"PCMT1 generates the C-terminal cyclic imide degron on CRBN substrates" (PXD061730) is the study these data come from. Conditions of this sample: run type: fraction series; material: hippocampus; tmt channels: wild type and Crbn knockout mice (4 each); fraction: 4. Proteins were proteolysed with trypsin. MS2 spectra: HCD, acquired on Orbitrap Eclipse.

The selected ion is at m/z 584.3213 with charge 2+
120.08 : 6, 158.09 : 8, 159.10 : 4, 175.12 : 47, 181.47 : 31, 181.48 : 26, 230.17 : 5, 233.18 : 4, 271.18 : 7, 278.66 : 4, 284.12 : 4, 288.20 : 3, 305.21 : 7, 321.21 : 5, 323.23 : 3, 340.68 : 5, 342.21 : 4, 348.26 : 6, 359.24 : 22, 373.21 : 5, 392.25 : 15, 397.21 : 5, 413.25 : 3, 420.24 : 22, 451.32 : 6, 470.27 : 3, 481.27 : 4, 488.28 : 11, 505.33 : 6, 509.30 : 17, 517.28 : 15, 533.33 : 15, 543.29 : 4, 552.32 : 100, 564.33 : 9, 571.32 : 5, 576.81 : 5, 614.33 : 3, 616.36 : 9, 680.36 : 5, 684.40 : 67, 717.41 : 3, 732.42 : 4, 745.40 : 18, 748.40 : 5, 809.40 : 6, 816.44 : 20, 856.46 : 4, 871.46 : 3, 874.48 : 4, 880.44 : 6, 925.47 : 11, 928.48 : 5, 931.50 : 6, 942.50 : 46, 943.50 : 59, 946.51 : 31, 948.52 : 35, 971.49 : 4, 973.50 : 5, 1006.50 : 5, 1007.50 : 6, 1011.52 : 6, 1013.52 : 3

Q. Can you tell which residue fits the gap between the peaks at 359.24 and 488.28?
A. Gap: 129.04 | Match: glutamate (E) | Residue mass: 129.04

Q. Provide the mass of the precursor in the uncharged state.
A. 1166.628 Da. Working: subtract the proton mass 1.00728 from the m/z, then multiply by 2.

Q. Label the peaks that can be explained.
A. 175.12 y1+ +R, 288.20 y2+ +I, 359.24 y3+ +A, 488.28 y4+ +E, 748.40 y6+ +LM[Oxidation], 420.24 b1+ +[TMTpro]-D, 533.33 b2+ +L, 680.36 b3+ +M[Oxidation], 809.40 b4+ +E, 880.44 b5+ +A, 158.09 y1-NH3+, 271.18 y2-NH3+, 342.21 y3-NH3+, 470.27 y4-H2O+, 571.32 y5-CH4SO+, 684.40 y6-CH4SO+, 616.36 b3-CH4SO+, 745.40 b4-CH4SO+, 816.44 b5-CH4SO+, 392.25 a1+, 505.33 a2+, 552.32 parent-CH4SO++, 305.21 intact tag

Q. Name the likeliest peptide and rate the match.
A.
#1 [TMTpro]-DLM[Oxidation]EAIR, 0.99

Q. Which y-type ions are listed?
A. y1, y2, y3, y4 and y6.